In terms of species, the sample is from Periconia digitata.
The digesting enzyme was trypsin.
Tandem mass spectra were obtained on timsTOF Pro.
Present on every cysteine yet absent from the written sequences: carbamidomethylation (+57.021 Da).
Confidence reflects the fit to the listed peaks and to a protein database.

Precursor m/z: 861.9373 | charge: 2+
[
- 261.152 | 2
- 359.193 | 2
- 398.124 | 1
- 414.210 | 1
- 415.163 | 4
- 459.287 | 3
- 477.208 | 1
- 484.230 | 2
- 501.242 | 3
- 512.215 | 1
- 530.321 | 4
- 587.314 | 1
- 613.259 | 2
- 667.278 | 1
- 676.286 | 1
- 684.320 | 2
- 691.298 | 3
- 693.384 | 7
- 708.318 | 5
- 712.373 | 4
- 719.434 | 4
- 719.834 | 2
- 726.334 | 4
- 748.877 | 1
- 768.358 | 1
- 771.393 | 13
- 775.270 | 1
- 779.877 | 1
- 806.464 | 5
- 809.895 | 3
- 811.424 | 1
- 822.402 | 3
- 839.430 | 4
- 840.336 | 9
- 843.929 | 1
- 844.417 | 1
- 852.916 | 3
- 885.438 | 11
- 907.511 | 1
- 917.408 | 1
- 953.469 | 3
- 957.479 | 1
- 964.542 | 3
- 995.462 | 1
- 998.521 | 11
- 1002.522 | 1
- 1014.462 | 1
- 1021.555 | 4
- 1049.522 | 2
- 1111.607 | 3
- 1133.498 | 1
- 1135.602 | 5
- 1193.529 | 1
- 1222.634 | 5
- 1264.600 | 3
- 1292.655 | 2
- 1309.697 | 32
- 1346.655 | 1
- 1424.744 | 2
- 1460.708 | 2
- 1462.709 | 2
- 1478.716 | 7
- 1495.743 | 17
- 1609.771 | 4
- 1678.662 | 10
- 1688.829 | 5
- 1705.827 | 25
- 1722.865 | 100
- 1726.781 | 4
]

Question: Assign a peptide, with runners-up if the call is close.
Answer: {"INWSSNGGTIYAVVNK": "99%"}

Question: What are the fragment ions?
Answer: y2 at 261.152, y4 at 459.287, y5 at 530.321, y6 at 693.384, y7 at 806.464, y8 at 907.511, y9 at 964.542, y10 at 1021.555, y11 at 1135.602, y12 at 1222.634, y14 at 1495.743, y15 at 1609.771, b3 at 414.210, b4 at 501.242, b9 at 917.408, b11 at 1193.529, b12 at 1264.600, b14 at 1462.709, y13-NH3 at 1292.655, y14-NH3 at 1478.716, b6-H2O at 684.320, b13-NH3 at 1346.655, parent-H2O(2+) at 852.916, parent at 1722.865
Further peaks fit a co-eluting peptide: DNANPTILNPSDLPSR (2+), giving b7 at 726.334, y7 at 771.393, y8 at 885.438, y9 at 998.521, y12 at 1309.697